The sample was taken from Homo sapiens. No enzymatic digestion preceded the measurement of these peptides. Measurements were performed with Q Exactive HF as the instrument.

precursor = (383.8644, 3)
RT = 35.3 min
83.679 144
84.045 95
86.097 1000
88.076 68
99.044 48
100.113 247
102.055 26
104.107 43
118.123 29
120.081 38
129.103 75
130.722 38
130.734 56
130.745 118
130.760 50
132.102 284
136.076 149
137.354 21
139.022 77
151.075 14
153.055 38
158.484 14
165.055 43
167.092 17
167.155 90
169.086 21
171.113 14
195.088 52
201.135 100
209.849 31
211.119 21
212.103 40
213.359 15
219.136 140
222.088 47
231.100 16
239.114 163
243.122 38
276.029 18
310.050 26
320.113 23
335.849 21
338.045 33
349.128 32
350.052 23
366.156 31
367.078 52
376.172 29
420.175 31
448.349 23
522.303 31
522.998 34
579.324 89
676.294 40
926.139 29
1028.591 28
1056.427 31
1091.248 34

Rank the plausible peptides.
* THHYHQTLL - very likely

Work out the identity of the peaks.
86.097 imm L/I; 132.102 y1; 239.114 b2; 136.076 imm Y; 84.045 imm Q-NH3; 676.294 b5; 376.172 b3; 211.119 a2

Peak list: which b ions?
b2, b3 and b5.